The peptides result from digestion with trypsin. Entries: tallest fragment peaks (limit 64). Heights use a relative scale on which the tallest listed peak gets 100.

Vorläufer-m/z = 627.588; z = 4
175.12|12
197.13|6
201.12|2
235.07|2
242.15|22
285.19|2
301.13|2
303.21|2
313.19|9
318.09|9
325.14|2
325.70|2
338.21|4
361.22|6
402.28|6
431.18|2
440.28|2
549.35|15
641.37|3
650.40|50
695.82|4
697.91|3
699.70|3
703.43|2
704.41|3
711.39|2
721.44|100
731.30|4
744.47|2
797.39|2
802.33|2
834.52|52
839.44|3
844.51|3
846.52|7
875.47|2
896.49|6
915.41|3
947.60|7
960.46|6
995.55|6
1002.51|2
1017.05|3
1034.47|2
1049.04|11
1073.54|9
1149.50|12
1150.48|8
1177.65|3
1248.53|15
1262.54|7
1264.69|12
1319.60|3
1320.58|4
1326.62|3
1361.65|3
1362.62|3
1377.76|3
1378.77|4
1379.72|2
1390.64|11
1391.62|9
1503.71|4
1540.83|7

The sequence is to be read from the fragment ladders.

Precursor neutral mass is 2506.323 Da (m/z 627.588, charge state 4+).

y ions read from the C-terminal end; the starting point is water plus a proton (19.018):
y1 175.12: +156.10 = R
y2 303.21: +128.09 = K
y3 402.28: +99.07 = V
y4 549.35: +147.07 = F
y5 650.40: +101.05 = T
y6 721.44: +71.04 = A
y7 834.52: +113.08 = L/I
y8 947.60: +113.08 = L/I
y10 1177.65: +230.05 = tentatively D + D
y11 1264.69: +87.04 = S
y12 1377.76: +113.07 = L/I
y13 1540.83: +163.07 = Y
What is left from the last y ion to MH+: 966.50 = a stretch of undetermined residues

b-ion series, N-terminus onward, starting at 1.007 (a proton):
b ion 242.15: +241.14 = a gap, perhaps L/I + Q
b ion 313.19: +71.04 = A

Across the two ladders, b 313.19 to the complement of y 1540.83: 654.32 = a stretch of undetermined residues

Putting the steps together: [241.14 Da]A[654.32 Da]YLS[230.05 Da]LLATFVKR. This is not a full sequence. Read L as L or I.

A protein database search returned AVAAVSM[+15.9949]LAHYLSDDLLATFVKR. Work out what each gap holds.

AVA accounts for the 241.14 gap (calc. 241.143).
VSM[+15.9949]LAH accounts for the 654.32 gap (calc. 654.316).
DD accounts for the 230.05 gap (calc. 230.054).
Its calculated mass is 2506.325 Da, and the precursor gives 2506.323.

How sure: near certain
Fragment assignments: y1 at 175.12, int LS at 201.12, int SM[+15.9949] at 235.07, b3 at 242.15, a4 at 285.19, int HY at 301.13, y2 at 303.21, b4 at 313.19, int SDD at 318.09, y5(2+) at 325.70, y6(2+) at 361.22, y3 at 402.28, y4 at 549.35, y5 at 650.40, y6-18 at 703.43, y6-17 at 704.41, y6 at 721.44, y7 at 834.52, y14(2+) at 839.44, y8 at 947.60, y10 at 1177.65, y11 at 1264.69, y12 at 1377.76, y12 iso1 at 1378.77, y13 at 1540.83